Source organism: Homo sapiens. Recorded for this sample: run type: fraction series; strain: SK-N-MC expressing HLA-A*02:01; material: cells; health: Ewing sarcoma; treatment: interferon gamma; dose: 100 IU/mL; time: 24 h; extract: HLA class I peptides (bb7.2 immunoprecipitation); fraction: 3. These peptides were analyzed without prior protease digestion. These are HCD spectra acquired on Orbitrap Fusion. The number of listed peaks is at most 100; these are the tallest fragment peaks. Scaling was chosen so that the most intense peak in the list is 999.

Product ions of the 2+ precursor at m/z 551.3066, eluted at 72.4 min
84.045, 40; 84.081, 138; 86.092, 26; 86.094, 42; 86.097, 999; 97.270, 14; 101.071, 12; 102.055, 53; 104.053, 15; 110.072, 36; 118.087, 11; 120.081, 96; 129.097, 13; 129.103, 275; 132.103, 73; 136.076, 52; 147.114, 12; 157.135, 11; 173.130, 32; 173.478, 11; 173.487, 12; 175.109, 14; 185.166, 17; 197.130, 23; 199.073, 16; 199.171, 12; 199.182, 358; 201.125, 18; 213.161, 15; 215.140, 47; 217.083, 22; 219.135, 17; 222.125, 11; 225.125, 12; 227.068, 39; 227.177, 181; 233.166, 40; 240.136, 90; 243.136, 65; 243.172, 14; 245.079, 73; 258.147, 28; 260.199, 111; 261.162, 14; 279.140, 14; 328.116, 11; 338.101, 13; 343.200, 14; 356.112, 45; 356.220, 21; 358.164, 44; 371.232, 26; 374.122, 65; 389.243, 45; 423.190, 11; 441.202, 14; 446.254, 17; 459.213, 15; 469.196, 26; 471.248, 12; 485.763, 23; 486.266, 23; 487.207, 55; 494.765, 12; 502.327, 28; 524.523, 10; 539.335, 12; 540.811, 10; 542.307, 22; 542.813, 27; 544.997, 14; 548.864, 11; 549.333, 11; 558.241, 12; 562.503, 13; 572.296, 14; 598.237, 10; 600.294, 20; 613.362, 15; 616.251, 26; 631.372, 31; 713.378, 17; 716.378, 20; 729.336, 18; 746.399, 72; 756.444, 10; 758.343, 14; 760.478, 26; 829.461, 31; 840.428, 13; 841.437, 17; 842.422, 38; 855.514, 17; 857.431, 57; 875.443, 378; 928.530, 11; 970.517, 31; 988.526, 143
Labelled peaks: 132.10 y1, 260.20 y2, 389.24 y3, 502.33 y4, 631.37 y5, 746.40 y6, 875.44 y7, 988.53 y8, 494.77 y8++, 227.18 b2, 356.22 b3, 471.25 b4, 600.29 b5, 713.38 b6, 842.42 b7, 970.52 b8, 485.76 b8++, 243.17 y2-NH3, 371.23 y3-H2O, 613.36 y5-H2O, 857.43 y7-H2O, 199.18 a2, 572.30 a5, 542.31 prec-H2O++, 215.14 internal-LE-CO, 217.08 internal-ED-CO, 225.13 internal-LE-H2O, 227.07 internal-ED-H2O, 240.14 internal-EK-H2O, 243.14 internal-LE, 245.08 internal-ED, 258.15 internal-EK, 356.11 internal-EDE-H2O, 358.16 internal-LED, 374.12 internal-EDE, 487.21 internal-LEDE, 84.05 imm. E-H2O, 84.08 imm. K-NH3, 86.10 imm. L/I, 102.06 imm. E, 486.27 b8++ isotope, 542.81 prec-H2O++ isotope
Putative peptide: ILEDELEKL 0.99
PTMs: none; Chemical formula: C49H84N10O18; Calculated monoisotopic mass: 1100.5965 Da; Measured neutral mass: 1100.599 Da; Order not shown by the fragments: none